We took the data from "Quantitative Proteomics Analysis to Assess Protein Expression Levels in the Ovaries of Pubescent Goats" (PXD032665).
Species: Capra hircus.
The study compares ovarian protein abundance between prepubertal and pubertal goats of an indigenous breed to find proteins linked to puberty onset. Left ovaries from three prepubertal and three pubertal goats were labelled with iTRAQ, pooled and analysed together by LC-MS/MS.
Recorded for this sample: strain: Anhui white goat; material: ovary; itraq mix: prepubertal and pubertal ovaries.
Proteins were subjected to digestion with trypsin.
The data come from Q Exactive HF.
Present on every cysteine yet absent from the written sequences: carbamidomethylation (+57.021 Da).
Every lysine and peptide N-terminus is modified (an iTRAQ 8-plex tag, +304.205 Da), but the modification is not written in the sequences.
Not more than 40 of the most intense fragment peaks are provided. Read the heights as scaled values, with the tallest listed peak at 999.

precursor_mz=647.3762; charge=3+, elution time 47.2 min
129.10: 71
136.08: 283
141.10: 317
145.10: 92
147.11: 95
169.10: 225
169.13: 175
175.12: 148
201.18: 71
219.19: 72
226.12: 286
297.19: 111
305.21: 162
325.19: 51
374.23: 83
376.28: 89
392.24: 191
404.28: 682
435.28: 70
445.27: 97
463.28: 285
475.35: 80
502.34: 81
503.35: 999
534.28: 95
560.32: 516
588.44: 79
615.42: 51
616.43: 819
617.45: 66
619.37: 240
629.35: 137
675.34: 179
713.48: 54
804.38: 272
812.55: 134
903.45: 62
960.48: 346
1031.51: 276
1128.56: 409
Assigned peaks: y1 +R = 175.12; y5 = 560.32; y6 +D = 675.34; y7 +E = 804.38; y8 +V = 903.45; y9 +G = 960.48; y10 +A = 1031.51; y11 +P = 1128.56; b1 +V = 404.28; b2 +V = 503.35; b3 +I = 616.43; b4 +P = 713.48; b5 +V = 812.55; a1 = 376.28; a2 = 475.35; a3 = 588.44; internal PA-CO = 141.10; internal PA = 169.10; internal PAG = 226.12; internal VPAG = 325.19; tag ion = 305.21
Ranking: {"VVIPVPAGVEDGQTVR": 0.99}
Modified residues: only the fixed ones
Molecular formula: C79[13C]7H146N23[15N]O26
Precursor mass error: +1.2 ppm
Explained intensity: 72%
Bonds covered: 12 of 15
Neutral mass: 1939.107 Da
Residues whose order the peaks leave open: G12-V15